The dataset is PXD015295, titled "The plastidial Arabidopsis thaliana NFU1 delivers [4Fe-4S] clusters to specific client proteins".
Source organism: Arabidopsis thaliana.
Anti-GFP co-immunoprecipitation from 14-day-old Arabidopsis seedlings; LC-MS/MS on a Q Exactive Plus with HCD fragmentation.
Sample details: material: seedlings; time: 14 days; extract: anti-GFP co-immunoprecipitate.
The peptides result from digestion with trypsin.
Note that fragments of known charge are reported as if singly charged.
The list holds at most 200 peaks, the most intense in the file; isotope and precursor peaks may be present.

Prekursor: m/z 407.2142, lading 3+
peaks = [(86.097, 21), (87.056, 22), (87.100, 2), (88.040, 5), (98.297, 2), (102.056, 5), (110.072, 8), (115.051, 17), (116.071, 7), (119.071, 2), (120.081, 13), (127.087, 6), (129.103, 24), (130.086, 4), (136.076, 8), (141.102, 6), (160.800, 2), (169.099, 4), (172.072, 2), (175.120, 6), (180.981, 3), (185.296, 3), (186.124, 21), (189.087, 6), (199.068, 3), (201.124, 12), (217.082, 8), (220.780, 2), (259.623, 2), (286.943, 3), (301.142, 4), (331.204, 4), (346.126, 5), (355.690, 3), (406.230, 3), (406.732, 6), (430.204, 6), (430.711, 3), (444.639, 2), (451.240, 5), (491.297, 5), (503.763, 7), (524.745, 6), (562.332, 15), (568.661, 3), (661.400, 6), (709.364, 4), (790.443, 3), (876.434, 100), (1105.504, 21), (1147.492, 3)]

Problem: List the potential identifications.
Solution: NVSEEVASKTR
Assignment confidence: confident, 99%

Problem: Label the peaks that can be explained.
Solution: 87.056 = a1, 186.124 = a2, 562.332 = y5, 503.763 = y9²⁺, 175.120 = y1, 661.400 = y6, 102.056 = E immonium, 346.126 = internal-SEE, 451.240 = y8-H2O²⁺, 491.297 = y4, 331.204 = y6²⁺, 790.443 = y7

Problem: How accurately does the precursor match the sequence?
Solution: The expected m/z is 407.2141, making the error +0.3 ppm.